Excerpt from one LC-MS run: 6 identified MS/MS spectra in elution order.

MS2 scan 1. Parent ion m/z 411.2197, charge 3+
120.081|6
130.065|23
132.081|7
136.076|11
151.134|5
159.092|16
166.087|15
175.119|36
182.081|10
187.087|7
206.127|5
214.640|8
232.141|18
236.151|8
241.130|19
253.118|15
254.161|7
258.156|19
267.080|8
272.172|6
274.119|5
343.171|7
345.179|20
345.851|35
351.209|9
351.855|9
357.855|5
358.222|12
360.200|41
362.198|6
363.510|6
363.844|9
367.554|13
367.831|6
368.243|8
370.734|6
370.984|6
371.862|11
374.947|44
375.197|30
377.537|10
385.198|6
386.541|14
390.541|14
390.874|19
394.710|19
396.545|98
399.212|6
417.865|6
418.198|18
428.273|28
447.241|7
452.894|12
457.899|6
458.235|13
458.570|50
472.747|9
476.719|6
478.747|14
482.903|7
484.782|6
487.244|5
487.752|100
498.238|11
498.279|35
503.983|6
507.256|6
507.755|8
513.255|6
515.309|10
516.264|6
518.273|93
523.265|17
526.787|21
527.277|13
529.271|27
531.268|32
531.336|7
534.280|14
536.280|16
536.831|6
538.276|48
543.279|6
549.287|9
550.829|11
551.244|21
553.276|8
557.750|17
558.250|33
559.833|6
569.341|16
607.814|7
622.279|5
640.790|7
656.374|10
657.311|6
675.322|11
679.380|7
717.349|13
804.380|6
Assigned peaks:
175.119 → y(1)
272.172 → y(2)
428.273 → y(3)
214.640 → y(3)²⁺
515.309 → y(4)
258.156 → y(4)²⁺
717.349 → b(6)
804.380 → b(7)
529.271 → b(9)²⁺
254.161 → y(2)-H2O
206.127 → y(3)-NH3²⁺
498.279 → y(4)-NH3
Peptide call: ERARM(ox)GSRPR [0.85]; something else [0.15]
Formula: C47H86N22O15S | Share of listed intensity explained: 13% | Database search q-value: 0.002 | Protein: Chromodomain Y-like protein (CDYL, Q9Y232)

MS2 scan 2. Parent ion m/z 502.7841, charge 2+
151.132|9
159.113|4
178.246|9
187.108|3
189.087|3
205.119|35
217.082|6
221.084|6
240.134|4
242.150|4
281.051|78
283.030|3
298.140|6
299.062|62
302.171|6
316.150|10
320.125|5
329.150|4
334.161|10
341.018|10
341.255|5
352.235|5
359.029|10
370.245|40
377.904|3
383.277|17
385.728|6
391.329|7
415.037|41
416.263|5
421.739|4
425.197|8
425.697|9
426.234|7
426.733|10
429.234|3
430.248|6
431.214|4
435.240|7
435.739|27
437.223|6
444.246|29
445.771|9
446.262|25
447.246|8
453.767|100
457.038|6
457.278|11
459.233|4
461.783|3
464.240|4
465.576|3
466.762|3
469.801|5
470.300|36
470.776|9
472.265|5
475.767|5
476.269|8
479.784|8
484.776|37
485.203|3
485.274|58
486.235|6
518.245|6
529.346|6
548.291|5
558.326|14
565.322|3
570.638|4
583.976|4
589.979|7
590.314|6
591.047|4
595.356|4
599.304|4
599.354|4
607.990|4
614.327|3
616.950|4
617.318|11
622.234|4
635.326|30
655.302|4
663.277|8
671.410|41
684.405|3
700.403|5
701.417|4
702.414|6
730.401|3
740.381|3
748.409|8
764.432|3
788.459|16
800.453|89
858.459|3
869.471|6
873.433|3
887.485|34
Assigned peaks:
205.119 → y(2)
334.161 → y(3)
447.246 → y(4)
548.291 → y(5)
635.326 → y(6)
748.409 → y(7)
370.245 → b(3)
457.278 → b(4)
558.326 → b(5)
671.410 → b(6)
800.453 → b(7)
887.485 → b(8)
444.246 → b(8)²⁺
187.108 → y(2)-H2O
316.150 → y(3)-H2O
429.234 → y(4)-H2O
617.318 → y(6)-H2O
730.401 → y(7)-H2O
858.459 → y(8)-H2O
240.134 → b(2)-NH3
352.235 → b(3)-H2O
869.471 → b(8)-H2O
435.240 → b(8)-H2O²⁺
302.171 → int(IST)
431.214 → int(STLE)
Peptide call: KQISTLESV [0.99]
Formula: C43H77N11O16 | Share of listed intensity explained: 33% | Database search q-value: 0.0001 | Protein: E3 UFM1-protein ligase 1 (UFL1, O94874)

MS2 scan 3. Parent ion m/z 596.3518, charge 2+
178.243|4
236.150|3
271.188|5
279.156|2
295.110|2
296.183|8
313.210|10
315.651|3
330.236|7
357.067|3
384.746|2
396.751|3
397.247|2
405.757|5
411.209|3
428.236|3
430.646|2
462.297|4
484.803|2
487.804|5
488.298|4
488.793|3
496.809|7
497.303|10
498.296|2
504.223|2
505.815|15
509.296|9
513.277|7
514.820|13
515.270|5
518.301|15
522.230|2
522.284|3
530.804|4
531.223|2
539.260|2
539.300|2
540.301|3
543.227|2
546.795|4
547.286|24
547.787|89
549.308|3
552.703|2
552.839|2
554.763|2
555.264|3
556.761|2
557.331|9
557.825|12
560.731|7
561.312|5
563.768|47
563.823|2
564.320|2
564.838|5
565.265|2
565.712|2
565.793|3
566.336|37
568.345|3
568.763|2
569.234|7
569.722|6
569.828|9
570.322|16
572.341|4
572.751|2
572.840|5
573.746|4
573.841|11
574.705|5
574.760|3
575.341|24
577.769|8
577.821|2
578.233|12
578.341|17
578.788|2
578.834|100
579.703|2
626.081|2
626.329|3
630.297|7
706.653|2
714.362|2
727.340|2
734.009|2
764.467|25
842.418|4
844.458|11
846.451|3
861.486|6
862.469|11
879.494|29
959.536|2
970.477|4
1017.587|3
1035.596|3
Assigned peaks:
764.467 → y(6)
879.494 → y(7)
1035.596 → y(8)
518.301 → y(8)²⁺
313.210 → b(2)
428.236 → b(3)
405.757 → b(6)²⁺
462.297 → b(7)²⁺
505.815 → b(8)²⁺
861.486 → y(7)-H2O
862.469 → y(7)-NH3
1017.587 → y(8)-H2O
509.296 → y(8)-H2O²⁺
296.183 → b(2)-NH3
411.209 → b(3)-NH3
396.751 → b(6)-H2O²⁺
397.247 → b(6)-NH3²⁺
496.809 → b(8)-H2O²⁺
497.303 → b(8)-NH3²⁺
Peptide call: RRDLLRLSY [0.99]
Formula: C52H90N18O14 | Share of listed intensity explained: 21% | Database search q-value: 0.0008 | Protein: Double-stranded RNA-specific adenosine deaminase (ADAR, P55265)

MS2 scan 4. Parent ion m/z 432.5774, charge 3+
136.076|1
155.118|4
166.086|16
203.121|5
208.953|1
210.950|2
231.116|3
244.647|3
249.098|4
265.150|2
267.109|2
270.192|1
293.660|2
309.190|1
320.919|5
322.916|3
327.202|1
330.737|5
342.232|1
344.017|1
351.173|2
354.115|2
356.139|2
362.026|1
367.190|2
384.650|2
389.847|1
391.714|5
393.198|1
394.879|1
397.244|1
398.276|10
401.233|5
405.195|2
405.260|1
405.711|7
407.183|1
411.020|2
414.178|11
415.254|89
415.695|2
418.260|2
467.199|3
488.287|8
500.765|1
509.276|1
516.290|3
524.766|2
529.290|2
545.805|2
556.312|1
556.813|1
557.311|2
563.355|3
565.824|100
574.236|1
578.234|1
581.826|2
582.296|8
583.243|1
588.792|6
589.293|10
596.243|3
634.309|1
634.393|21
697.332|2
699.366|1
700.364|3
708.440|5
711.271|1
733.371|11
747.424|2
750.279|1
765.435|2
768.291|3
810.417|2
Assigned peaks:
166.086 → y(1)
563.355 → y(5)
733.371 → b(6)
367.190 → b(6)²⁺
516.290 → b(9)²⁺
565.824 → b(10)²⁺
405.195 → b(3)-H2O
556.813 → b(10)-H2O²⁺
557.311 → b(10)-NH3²⁺
398.276 → int(VKVA)
136.076 → immonium Y
Peptide call: KYMPNVKVAVF [0.90]
Formula: C62H98N14O14S | Share of listed intensity explained: 35% | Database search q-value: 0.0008 | Protein: Spliceosome RNA helicase DDX39B (DDX39B, Q13838)

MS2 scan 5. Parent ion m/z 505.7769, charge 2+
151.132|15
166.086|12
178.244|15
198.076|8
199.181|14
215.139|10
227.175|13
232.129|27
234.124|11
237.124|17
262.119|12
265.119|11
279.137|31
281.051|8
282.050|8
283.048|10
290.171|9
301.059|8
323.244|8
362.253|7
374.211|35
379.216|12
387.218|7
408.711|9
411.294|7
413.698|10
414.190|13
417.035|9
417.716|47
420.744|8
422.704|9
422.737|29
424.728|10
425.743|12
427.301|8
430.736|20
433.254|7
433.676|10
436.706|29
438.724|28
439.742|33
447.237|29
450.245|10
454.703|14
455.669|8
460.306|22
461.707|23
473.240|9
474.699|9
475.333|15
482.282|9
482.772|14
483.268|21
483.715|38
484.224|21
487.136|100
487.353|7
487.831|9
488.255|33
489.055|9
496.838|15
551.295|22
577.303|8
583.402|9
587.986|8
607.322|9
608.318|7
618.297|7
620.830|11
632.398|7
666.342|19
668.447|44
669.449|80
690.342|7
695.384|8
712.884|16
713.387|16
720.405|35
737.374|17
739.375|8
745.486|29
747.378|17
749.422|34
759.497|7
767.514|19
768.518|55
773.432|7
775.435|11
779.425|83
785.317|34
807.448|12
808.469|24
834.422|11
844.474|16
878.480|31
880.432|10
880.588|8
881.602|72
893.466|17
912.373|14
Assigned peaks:
232.129 → y(2)
695.384 → y(6)
808.469 → y(7)
666.342 → b(6)
779.425 → b(7)
893.466 → b(8)
447.237 → b(8)²⁺
438.724 → b(8)-NH3²⁺
Peptide call: AMLNHVLNV [0.90]
Formula: C44H75N13O12S | Share of listed intensity explained: 13% | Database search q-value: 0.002 | Protein: Phosphatidylinositol-3-phosphatase SAC1 (SACM1L, Q9NTJ5)

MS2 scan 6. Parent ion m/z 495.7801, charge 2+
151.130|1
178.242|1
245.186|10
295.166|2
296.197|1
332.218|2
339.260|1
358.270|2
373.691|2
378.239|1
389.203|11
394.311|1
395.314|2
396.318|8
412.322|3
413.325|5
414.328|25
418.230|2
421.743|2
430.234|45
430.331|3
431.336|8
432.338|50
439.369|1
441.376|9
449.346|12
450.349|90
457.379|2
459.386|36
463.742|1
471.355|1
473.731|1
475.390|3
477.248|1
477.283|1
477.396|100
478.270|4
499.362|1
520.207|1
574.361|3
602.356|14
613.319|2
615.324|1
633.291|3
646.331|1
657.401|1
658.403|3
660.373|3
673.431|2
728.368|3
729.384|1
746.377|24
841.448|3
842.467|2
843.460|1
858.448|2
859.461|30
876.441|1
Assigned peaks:
245.186 → y(2)
358.270 → y(3)
574.361 → y(5)
633.291 → b(6)
746.377 → b(7)
859.461 → b(8)
728.368 → b(7)-H2O
841.448 → b(8)-H2O
Peptide call: SLTDLCIII [0.85]; something else [0.15]
Formula: C44H79N9O14S | Share of listed intensity explained: 14% | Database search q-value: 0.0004 | Protein: Leucine-rich repeat-containing protein 38 (LRRC38, Q5VT99)

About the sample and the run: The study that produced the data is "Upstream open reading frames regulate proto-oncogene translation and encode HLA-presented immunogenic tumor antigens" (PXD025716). Taxon: Homo sapiens. Experimental condition: material: CD34-enriched hematopoietic progenitor cells from mobilized blood; clinical group: benign (no hematological malignancy); extract: HLA class I peptides (W6/32 immunoaffinity); method: nano-LC-MS/MS, Orbitrap Fusion Lumos, CID, positive. Take into account that no protease digestion was applied to these peptides. Ion dissociation was performed by CID.